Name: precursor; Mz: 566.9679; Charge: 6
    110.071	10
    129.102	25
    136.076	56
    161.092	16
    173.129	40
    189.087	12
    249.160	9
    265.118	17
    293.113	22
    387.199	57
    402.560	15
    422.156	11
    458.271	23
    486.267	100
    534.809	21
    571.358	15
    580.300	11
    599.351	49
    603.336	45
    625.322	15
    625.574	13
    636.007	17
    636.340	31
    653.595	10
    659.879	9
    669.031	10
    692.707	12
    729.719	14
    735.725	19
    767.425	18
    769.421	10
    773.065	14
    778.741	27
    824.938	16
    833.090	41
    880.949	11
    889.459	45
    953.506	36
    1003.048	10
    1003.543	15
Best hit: RTEVLTSLYEEAVKEDNTIHWTRPQKPR - 0.99
PTMs: none
Chemical formula: C149H238N44O47
Calculated monoisotopic mass: 3395.7586 Da
Matched intensity: 84%
Backbone bonds with an ion: 15 of 27
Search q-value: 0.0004
Protein match: Alpha-2-macroglobulin (A2M, Q7SIH1)
Location: 1200-1227
Observed mass: 3395.764 Da
Fragment ions: 486.267 is b4; 387.199 is b3; 136.076 is immonium Y; 599.351 is b5; 603.336 is y9++; 889.459 is y14++; 833.090 is y20+++; 953.506 is y15++; 636.340 is y15+++ M+1; 778.741 is y19+++; 458.271 is a4; 293.113 is internal YE; 534.809 is y8++; 735.725 is y18+++; 767.425 is y12++; 636.007 is y15+++; 265.118 is internal YE-CO; 824.938 is y13++; 161.092 is internal TS-CO; 402.560 is y9+++; 1003.543 is y16++ M+1; 571.358 is a5; 692.707 is y17+++; 189.087 is internal TS; 422.156 is internal YEE; 880.949 is y14-NH3++; 110.071 is immonium H; 669.031 is y16+++; 769.421 is b7-H2O; 1003.048 is y16++; 659.879 is y10++

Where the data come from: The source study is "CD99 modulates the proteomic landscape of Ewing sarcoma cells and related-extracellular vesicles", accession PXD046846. The sample was obtained from Homo sapiens. Experimental condition: strain: TC-71; material: extracellular vesicles from cell culture medium; health: Ewing sarcoma; medium: IMDM with 10% vesicle-depleted fetal bovine serum; time: 24 h conditioning; extract: RIPA lysate, tryptic digest. Cleavage enzyme: trypsin. Instrument used: Q Exactive.